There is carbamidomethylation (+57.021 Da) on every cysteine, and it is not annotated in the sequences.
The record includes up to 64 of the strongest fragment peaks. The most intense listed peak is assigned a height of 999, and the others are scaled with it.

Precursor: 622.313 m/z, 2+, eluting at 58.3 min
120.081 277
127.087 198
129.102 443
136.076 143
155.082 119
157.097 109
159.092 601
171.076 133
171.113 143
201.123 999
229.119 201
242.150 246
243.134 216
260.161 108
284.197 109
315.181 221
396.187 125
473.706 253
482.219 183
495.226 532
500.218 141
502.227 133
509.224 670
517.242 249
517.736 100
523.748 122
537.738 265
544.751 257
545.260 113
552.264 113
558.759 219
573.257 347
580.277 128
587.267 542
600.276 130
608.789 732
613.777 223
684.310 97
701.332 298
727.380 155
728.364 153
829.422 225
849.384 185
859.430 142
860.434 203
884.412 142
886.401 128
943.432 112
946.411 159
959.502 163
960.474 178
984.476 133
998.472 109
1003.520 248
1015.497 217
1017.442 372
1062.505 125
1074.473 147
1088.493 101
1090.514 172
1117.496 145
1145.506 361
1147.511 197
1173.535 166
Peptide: DIWKPSPCQI, probability 99%
PTMs: only the fixed ones; Calculated monoisotopic mass: 1242.6067 Da; Share of listed intensity explained: 27%; Bonds covered: 5 of 9; Protein's organism: Rattus norvegicus; Cleavage: one end was not made by the enzyme
Peak labels: 260.161 = y2, 517.242 = y4, 701.332 = y6, 829.422 = y7, 1015.497 = y8, 229.119 = b2, 727.380 = b6, 984.476 = b8, 242.150 = y2-H2O, 243.134 = y2-NH3, 500.218 = y4-NH3, 684.310 = y6-NH3, 998.472 = y8-NH3, 201.123 = a2, 159.092 = immonium W

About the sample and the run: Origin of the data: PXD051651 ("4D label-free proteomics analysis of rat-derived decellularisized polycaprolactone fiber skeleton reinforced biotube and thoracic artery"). organism=Rattus norvegicus. Sample details: material: decellularized polycaprolactone fiber reinforced biotube. For digestion, trypsin was used. Spectra were recorded on Orbitrap Fusion using HCD fragmentation.